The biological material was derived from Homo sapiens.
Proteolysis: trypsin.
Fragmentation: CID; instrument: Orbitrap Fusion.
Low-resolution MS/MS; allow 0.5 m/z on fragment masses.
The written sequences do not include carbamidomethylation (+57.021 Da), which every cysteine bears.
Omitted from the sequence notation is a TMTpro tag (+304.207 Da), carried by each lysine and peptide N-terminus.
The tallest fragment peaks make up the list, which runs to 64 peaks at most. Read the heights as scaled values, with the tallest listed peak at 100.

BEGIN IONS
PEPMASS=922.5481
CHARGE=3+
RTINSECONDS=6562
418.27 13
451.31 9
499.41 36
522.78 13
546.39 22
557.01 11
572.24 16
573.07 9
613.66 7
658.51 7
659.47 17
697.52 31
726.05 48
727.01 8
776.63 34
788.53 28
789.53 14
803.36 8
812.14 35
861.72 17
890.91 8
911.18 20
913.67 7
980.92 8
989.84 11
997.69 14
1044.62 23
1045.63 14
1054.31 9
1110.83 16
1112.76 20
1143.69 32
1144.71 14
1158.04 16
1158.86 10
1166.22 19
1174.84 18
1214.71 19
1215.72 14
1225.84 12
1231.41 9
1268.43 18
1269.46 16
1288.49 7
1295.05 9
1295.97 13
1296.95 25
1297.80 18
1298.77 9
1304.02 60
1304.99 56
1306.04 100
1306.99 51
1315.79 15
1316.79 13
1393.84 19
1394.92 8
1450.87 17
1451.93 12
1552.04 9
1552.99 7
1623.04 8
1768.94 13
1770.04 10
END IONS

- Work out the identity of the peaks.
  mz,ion
418.27,b1
451.31,y1
499.41,y3^2
546.39,b2
557.01,y4^2
613.66,y5^2
658.51,b9^2
659.47,b3
697.52,y7^2
726.05,y8^2
776.63,y9^2
788.53,b4
789.53,b4+i
812.14,y10^2
861.72,y11^2
989.84,y13^2
997.69,y3
1044.62,b6
1045.63,b6+i
1054.31,y14^2
1110.83,y15^2
1112.76,y4
1143.69,b7
1144.71,b7+i
1158.04,b16^2
1174.84,y16^2
1214.71,b8
1215.72,b8+i
1225.84,y5
1296.95,y6
1315.79,b9
1316.79,b9+i
1393.84,y7
1394.92,y7+i
1450.87,y8
1451.93,y8+i
1552.04,y9
1552.99,y9+i
1623.04,y10
1768.94,b14
1770.04,b14+i

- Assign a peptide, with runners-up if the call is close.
  LQLEQQVATGPALDNKK - confident

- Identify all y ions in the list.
  y1, y3, y4, y5, y6, y7, y8, y9, y10, y11, y13, y14, y15 and y16.